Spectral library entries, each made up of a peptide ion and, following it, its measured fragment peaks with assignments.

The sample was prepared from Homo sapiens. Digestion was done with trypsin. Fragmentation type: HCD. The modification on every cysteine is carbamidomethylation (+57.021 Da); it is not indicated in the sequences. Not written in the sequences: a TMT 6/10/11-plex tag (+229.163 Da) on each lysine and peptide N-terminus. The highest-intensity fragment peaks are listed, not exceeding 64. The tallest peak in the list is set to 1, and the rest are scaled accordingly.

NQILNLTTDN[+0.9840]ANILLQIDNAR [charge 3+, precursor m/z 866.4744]
mz=120.081 | abundance=0.067; mz=158.092 | abundance=0.097 | ann=y1-NH3; mz=175.119 | abundance=0.346 | ann=y1; mz=185.092 | abundance=0.134 | ann=internal TT-H2O;
mz=186.087 | abundance=0.130 | ann=internal AN; mz=199.180 | abundance=0.077 | ann=internal IL-CO; mz=200.139 | abundance=0.180 | ann=internal LN-CO; mz=203.103 | abundance=0.096 | ann=internal TT;
mz=217.082 | abundance=0.078 | ann=internal TD; mz=227.175 | abundance=0.083 | ann=internal IL; mz=228.134 | abundance=0.279 | ann=internal LN; mz=230.077 | abundance=0.079 | ann=internal DN;
mz=230.170 | abundance=0.126 | ann=whole tag; mz=231.061 | abundance=0.067 | ann=internal DN[+0.9840]; mz=242.150 | abundance=0.128 | ann=internal QI; mz=246.156 | abundance=0.127 | ann=y2;
mz=293.182 | abundance=0.126; mz=301.114 | abundance=0.093 | ann=internal N[+0.9840]AN; mz=332.109 | abundance=0.135 | ann=internal TDN[+0.9840]; mz=341.218 | abundance=0.078 | ann=internal ILN;
mz=343.173 | abundance=0.102 | ann=y3-NH3; mz=344.213 | abundance=0.106 | ann=b1; mz=349.724 | abundance=0.096; mz=355.234 | abundance=0.094 | ann=internal QIL;
mz=360.199 | abundance=0.655 | ann=y3; mz=406.745 | abundance=0.075; mz=433.157 | abundance=0.115 | ann=internal TTDN[+0.9840]; mz=444.277 | abundance=0.078 | ann=a2;
mz=458.199 | abundance=0.084 | ann=y4-NH3; mz=463.287 | abundance=0.166; mz=472.272 | abundance=0.586 | ann=b2; mz=475.226 | abundance=0.269 | ann=y4;
mz=505.300 | abundance=0.081; mz=513.811 | abundance=0.106; mz=555.330 | abundance=0.073; mz=555.830 | abundance=0.090;
mz=557.362 | abundance=0.145 | ann=a3; mz=585.356 | abundance=0.875 | ann=b3; mz=588.310 | abundance=0.268 | ann=y5; mz=661.852 | abundance=0.068;
mz=698.360 | abundance=0.091 | ann=y6-H2O; mz=698.439 | abundance=0.692 | ann=b4; mz=699.346 | abundance=0.130 | ann=y6-NH3; mz=714.882 | abundance=0.084;
mz=716.369 | abundance=0.502 | ann=y6; mz=784.487 | abundance=0.075 | ann=a5; mz=812.484 | abundance=1.000 | ann=b5; mz=814.473 | abundance=0.151;
mz=828.945 | abundance=0.076; mz=829.452 | abundance=0.693 | ann=y7; mz=897.573 | abundance=0.083 | ann=a6; mz=925.570 | abundance=0.469 | ann=b6;
mz=942.537 | abundance=0.748 | ann=y8; mz=1009.598 | abundance=0.070; mz=1026.615 | abundance=0.212 | ann=b7; mz=1055.621 | abundance=0.168 | ann=y9;
mz=1169.663 | abundance=0.164 | ann=y10; mz=1170.665 | abundance=0.223 | ann=y10 M+1; mz=1240.702 | abundance=0.092 | ann=y11; mz=1243.688 | abundance=0.084;
mz=1355.740 | abundance=0.063 | ann=y12; mz=1358.720 | abundance=0.096; mz=1543.805 | abundance=0.073; mz=1571.804 | abundance=0.066 | ann=y14
Conf.: 0.95

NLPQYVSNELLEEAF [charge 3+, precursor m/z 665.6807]
mz=115.087 | abundance=0.046; mz=120.081 | abundance=1.000 | ann=immonium F; mz=133.086 | abundance=0.043; mz=136.076 | abundance=0.523 | ann=immonium Y;
mz=159.092 | abundance=0.050; mz=166.086 | abundance=0.385 | ann=y1; mz=175.119 | abundance=0.074; mz=201.124 | abundance=0.068;
mz=202.082 | abundance=0.081 | ann=internal SN; mz=207.113 | abundance=0.043; mz=212.103 | abundance=0.038; mz=213.086 | abundance=0.049;
mz=215.139 | abundance=0.042 | ann=internal EL-CO; mz=226.119 | abundance=0.070 | ann=internal PQ; mz=227.174 | abundance=0.039 | ann=internal LL; mz=227.918 | abundance=0.119;
mz=230.170 | abundance=0.134 | ann=whole tag; mz=231.098 | abundance=0.104; mz=237.125 | abundance=0.080 | ann=y2; mz=243.134 | abundance=0.067 | ann=internal EL;
mz=244.092 | abundance=0.073 | ann=internal NE; mz=248.181 | abundance=0.063; mz=295.213 | abundance=0.036; mz=302.149 | abundance=0.035;
mz=331.125 | abundance=0.080 | ann=internal SNE; mz=341.708 | abundance=0.051; mz=344.214 | abundance=0.116 | ann=b1; mz=361.651 | abundance=0.037;
mz=376.276 | abundance=0.129; mz=423.241 | abundance=0.097; mz=429.302 | abundance=0.072 | ann=a2; mz=457.298 | abundance=0.355 | ann=b2;
mz=473.331 | abundance=0.076; mz=490.326 | abundance=0.045; mz=546.642 | abundance=0.040; mz=637.835 | abundance=0.164;
mz=654.415 | abundance=0.060 | ann=a4; mz=660.424 | abundance=0.046; mz=682.408 | abundance=0.438 | ann=b4; mz=688.335 | abundance=0.050;
mz=717.453 | abundance=0.115; mz=718.453 | abundance=0.128; mz=801.421 | abundance=0.075; mz=817.482 | abundance=0.074 | ann=a5;
mz=831.537 | abundance=0.097; mz=845.472 | abundance=0.216 | ann=b5; mz=880.417 | abundance=0.046; mz=900.562 | abundance=0.118;
mz=917.566 | abundance=0.042; mz=918.576 | abundance=0.078; mz=944.545 | abundance=0.114 | ann=b6; mz=999.451 | abundance=0.039;
mz=1075.361 | abundance=0.041; mz=1087.581 | abundance=0.041; mz=1196.191 | abundance=0.038; mz=1493.645 | abundance=0.039
Conf.: 0.99

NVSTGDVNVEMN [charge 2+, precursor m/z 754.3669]
mz=102.055 | abundance=0.036 | ann=immonium E; mz=104.053 | abundance=0.170 | ann=immonium M; mz=106.136 | abundance=0.047; mz=106.640 | abundance=0.023;
mz=120.762 | abundance=0.031; mz=133.061 | abundance=0.454 | ann=y1; mz=138.627 | abundance=0.037; mz=160.778 | abundance=0.030;
mz=167.081 | abundance=0.148; mz=169.097 | abundance=0.067 | ann=internal VS-H2O; mz=173.149 | abundance=0.029; mz=185.092 | abundance=0.093;
mz=185.394 | abundance=0.025; mz=186.124 | abundance=0.090 | ann=internal VN-CO; mz=187.108 | abundance=0.063 | ann=internal VS; mz=188.686 | abundance=0.036;
mz=199.071 | abundance=0.036; mz=201.124 | abundance=0.036 | ann=internal VE-CO; mz=212.655 | abundance=0.031; mz=212.671 | abundance=0.103;
mz=212.684 | abundance=0.046; mz=212.694 | abundance=0.052; mz=212.703 | abundance=0.035; mz=214.119 | abundance=0.135 | ann=internal VN;
mz=215.085 | abundance=0.055; mz=215.103 | abundance=0.031 | ann=internal DV; mz=226.119 | abundance=0.031; mz=229.118 | abundance=0.031 | ann=internal VE;
mz=230.170 | abundance=0.227 | ann=whole tag; mz=233.096 | abundance=0.070; mz=247.074 | abundance=0.049 | ann=y2-NH3; mz=247.196 | abundance=0.026;
mz=264.101 | abundance=0.066 | ann=y2; mz=271.708 | abundance=0.023; mz=274.103 | abundance=0.106 | ann=internal TGD; mz=288.641 | abundance=0.028;
mz=308.281 | abundance=0.025; mz=316.218 | abundance=0.045 | ann=a1; mz=344.213 | abundance=0.356 | ann=b1; mz=355.187 | abundance=0.023;
mz=384.197 | abundance=0.037; mz=415.285 | abundance=0.182 | ann=a2; mz=443.281 | abundance=0.323 | ann=b2; mz=502.319 | abundance=0.032 | ann=a3;
mz=512.303 | abundance=0.088 | ann=b3-H2O; mz=530.313 | abundance=0.219 | ann=b3; mz=603.367 | abundance=0.050 | ann=a4; mz=631.358 | abundance=0.095 | ann=b4;
mz=688.382 | abundance=0.082 | ann=b5; mz=724.991 | abundance=0.028; mz=731.423 | abundance=0.033; mz=785.397 | abundance=0.037 | ann=b6-H2O;
mz=803.409 | abundance=1.000 | ann=b6; mz=874.479 | abundance=0.036 | ann=a7; mz=902.477 | abundance=0.162 | ann=b7; mz=913.475 | abundance=0.031;
mz=971.500 | abundance=0.042; mz=988.527 | abundance=0.055 | ann=a8; mz=1016.521 | abundance=0.240 | ann=b8
Conf.: 0.99

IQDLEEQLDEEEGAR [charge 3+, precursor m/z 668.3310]
mz=120.081 | abundance=0.107; mz=125.071 | abundance=0.063; mz=136.076 | abundance=0.561; mz=141.066 | abundance=0.083;
mz=158.092 | abundance=0.094 | ann=y1-NH3; mz=159.077 | abundance=0.244; mz=175.119 | abundance=0.208 | ann=y1; mz=184.097 | abundance=0.119;
mz=189.124 | abundance=0.044; mz=195.113 | abundance=0.107; mz=197.129 | abundance=0.051; mz=201.124 | abundance=0.061 | ann=internal DL-CO;
mz=213.088 | abundance=0.049; mz=217.082 | abundance=0.055 | ann=internal DE-CO; mz=223.108 | abundance=0.069; mz=229.118 | abundance=0.067 | ann=internal DL;
mz=230.170 | abundance=0.165 | ann=whole tag; mz=238.119 | abundance=0.068; mz=240.098 | abundance=0.129 | ann=internal EQ-H2O; mz=240.134 | abundance=0.140;
mz=241.082 | abundance=0.143 | ann=internal EE-H2O; mz=245.077 | abundance=0.072 | ann=internal DE; mz=247.129 | abundance=0.205; mz=256.144 | abundance=0.093;
mz=258.109 | abundance=0.060 | ann=internal EQ; mz=258.145 | abundance=0.230; mz=259.092 | abundance=0.074 | ann=internal EE; mz=284.141 | abundance=0.095;
mz=286.151 | abundance=0.041 | ann=y3-NH3; mz=303.178 | abundance=0.195 | ann=y3; mz=315.259 | abundance=0.062 | ann=a1; mz=343.254 | abundance=0.179 | ann=b1;
mz=348.177 | abundance=0.067; mz=367.176 | abundance=0.077; mz=376.276 | abundance=0.045; mz=385.188 | abundance=0.055;
mz=432.221 | abundance=0.149 | ann=y4; mz=471.313 | abundance=0.153 | ann=b2; mz=501.231 | abundance=0.043; mz=514.357 | abundance=0.060;
mz=557.348 | abundance=0.056; mz=561.266 | abundance=0.147 | ann=y5; mz=586.340 | abundance=1.000 | ann=b3; mz=645.346 | abundance=0.056;
mz=670.432 | abundance=0.072; mz=672.297 | abundance=0.072 | ann=y6-H2O; mz=690.305 | abundance=0.239 | ann=y6; mz=699.425 | abundance=0.364 | ann=b4;
mz=733.355 | abundance=0.084; mz=734.360 | abundance=0.084; mz=800.473 | abundance=0.078 | ann=a5; mz=805.333 | abundance=0.374 | ann=y7;
mz=828.467 | abundance=0.426 | ann=b5; mz=918.416 | abundance=0.170 | ann=y8; mz=919.422 | abundance=0.171 | ann=y8 M+1; mz=928.458 | abundance=0.050;
mz=929.452 | abundance=0.096; mz=957.509 | abundance=0.138 | ann=b6; mz=1029.454 | abundance=0.052 | ann=y9-NH3; mz=1030.454 | abundance=0.055 | ann=y9-NH3 M+1;
mz=1047.481 | abundance=0.048; mz=1085.565 | abundance=0.044 | ann=b7; mz=1086.574 | abundance=0.082; mz=1218.614 | abundance=0.046
Conf.: 0.99